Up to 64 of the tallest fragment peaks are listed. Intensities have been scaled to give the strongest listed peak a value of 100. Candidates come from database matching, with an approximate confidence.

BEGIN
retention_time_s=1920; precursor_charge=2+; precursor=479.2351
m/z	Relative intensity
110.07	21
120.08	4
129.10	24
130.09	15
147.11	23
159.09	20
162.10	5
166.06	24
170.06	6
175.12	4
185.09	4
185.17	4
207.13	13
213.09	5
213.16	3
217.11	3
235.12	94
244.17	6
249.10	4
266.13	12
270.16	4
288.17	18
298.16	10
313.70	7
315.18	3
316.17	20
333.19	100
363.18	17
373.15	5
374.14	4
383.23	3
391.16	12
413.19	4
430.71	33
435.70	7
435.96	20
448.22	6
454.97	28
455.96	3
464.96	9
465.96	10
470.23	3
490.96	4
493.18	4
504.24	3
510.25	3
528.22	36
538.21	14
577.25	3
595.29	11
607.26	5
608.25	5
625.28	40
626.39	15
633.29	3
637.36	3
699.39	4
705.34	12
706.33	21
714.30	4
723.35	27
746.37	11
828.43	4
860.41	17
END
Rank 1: PHQFDWK [0.99]
PTMs: none; Chemical formula: C46H60N12O11; Theoretical neutral mass: 956.4505 Da; Mass error: +5.4 ppm; Matched intensity: 70%; Precursor neutral mass: 956.456 Da; Residues whose order the peaks leave open: none
Peak labels:
  333.19 y(2)
  235.12 b(2)
  625.28 b(5)
  528.22 internal HQFD
  430.71 y(6)++
  723.35 y(5)
  129.10 y(1)-H2O
  147.11 y(1)
  110.07 imm. H
  706.33 y(5)-NH3
  159.09 imm. W
  316.17 y(2)-NH3
  363.18 b(3)
  860.41 y(6)
  130.09 y(1)-NH3
  207.13 a(2)
  266.13 internal HQ
  705.34 y(5)-H2O
  391.16 internal QFD
  595.29 y(4)
  448.22 y(3)
  608.25 b(5)-NH3
  607.26 b(5)-H2O
  120.08 imm. F
  413.19 internal HQF
  510.25 b(4)
  315.18 y(2)-H2O
  217.11 b(2)-H2O
  470.23 precursor-H2O++
  577.25 internal QFDW

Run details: Taxon: Homo sapiens. The sample was digested using trypsin. Fragment ions were generated by HCD.